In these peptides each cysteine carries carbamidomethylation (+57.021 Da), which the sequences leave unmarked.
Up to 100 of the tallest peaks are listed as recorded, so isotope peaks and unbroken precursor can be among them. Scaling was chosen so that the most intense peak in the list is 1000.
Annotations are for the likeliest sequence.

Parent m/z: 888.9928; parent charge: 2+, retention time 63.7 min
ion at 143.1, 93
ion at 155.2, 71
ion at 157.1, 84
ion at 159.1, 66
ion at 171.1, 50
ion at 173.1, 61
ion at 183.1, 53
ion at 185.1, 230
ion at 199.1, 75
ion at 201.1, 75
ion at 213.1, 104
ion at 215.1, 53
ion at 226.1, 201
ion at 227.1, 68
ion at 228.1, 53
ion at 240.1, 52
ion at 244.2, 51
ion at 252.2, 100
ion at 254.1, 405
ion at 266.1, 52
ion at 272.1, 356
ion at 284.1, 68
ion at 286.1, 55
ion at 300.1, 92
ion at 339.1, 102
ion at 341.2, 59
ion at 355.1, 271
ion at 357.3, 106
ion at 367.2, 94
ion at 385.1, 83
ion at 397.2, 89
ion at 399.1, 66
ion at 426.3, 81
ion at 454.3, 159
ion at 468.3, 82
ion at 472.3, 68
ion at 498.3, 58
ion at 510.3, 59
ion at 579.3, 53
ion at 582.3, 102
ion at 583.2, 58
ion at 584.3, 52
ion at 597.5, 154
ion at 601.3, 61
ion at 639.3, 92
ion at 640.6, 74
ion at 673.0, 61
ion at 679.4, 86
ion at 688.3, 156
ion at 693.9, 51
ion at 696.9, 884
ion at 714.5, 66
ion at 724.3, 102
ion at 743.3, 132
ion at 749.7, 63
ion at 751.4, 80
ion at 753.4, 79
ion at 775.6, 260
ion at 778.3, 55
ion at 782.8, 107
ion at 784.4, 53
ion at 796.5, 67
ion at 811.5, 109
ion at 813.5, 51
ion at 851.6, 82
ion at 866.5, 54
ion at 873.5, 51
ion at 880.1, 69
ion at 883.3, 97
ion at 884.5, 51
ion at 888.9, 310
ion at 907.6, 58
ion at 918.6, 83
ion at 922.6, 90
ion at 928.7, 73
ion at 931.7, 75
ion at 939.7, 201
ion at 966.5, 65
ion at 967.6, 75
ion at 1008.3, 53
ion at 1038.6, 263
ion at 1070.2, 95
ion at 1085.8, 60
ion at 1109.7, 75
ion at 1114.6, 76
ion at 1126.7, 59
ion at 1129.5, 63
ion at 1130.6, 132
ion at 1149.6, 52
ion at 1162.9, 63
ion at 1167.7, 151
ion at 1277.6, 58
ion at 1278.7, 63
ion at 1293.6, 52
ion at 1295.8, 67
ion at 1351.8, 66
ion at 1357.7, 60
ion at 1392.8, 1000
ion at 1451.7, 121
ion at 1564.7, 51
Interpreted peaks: 155.2 y_1 | 157.1 a_2 | 185.1 b_2 | 244.2 a_3 | 254.1 b_3-H2O | 266.1 y_2-H2O | 272.1 b_3 | 284.1 y_2 | 357.3 a_4 | 367.2 b_4-H2O | 397.2 y_3 | 454.3 a_5 | 510.3 y_4 | 597.5 y_5 | 679.4 y_6-NH3 | 696.9 y_12++ | 753.4 y_13++ | 811.5 y_7 | 880.1 precursor-H2O++ | 922.6 y_8-NH3 | 939.7 y_8 | 966.5 b_9 | 1038.6 y_9 | 1149.6 y_10-H2O | 1167.7 y_10 | 1278.7 y_11-NH3 | 1295.8 y_11 | 1392.8 y_12
Candidate sequences: {"IASLPQEVQDVSLLEK[Label:13C(6)15N(2)]": "99%"}
Bonds covered: 13 of 15
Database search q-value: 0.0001
Observed mass: 1775.971 Da
Order not fixed by the main ion series: I1-A2, D10-V11

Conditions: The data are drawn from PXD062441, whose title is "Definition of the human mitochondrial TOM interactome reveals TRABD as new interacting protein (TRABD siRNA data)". Species sampled: Homo sapiens. Recorded for this sample: strain: HEK293 Flp-In T-REx; material: whole cell lysate; medium: SILAC DMEM high glucose with 10% dialyzed FBS; time: 72 h after siRNA transfection; silac mix: TRABD siRNA versus non-targeting siRNA. The protease here was trypsin. MS instrument: Orbitrap Ascend | fragmentation: HCD. Fragment masses are of low resolution, good to about 0.5 m/z.